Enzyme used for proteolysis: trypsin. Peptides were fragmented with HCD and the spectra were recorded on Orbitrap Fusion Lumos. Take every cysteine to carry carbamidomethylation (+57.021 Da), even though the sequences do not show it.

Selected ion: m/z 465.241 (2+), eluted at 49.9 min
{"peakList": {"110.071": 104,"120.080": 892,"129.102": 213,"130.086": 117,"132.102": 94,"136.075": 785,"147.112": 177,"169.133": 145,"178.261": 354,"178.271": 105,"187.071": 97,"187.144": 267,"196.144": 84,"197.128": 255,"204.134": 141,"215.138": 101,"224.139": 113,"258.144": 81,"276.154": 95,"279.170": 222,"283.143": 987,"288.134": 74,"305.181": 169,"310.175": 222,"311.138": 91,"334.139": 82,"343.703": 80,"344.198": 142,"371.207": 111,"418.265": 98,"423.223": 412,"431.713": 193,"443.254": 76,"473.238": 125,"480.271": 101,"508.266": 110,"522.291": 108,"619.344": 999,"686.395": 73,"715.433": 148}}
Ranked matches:
#1 YFPVFEK | 99%
PTMs: none
Formula: C48H64N8O11
Matched intensity: 66%
Source protein: glutathione transferase (GSTA4, A0A8I5NW93)
Residues: 156-162
Ions assigned:
120.080,imm(F)
129.102,y1-H2O
130.086,y1-NH3
136.075,imm(Y)
147.112,y1
169.133,internal PV-CO
197.128,internal PV
258.144,y2-H2O
276.154,y2
283.143,a2
310.175,y5++
311.138,b2
344.198,internal FPV
423.223,y3
473.238,internal PVFE
522.291,y4
619.344,y5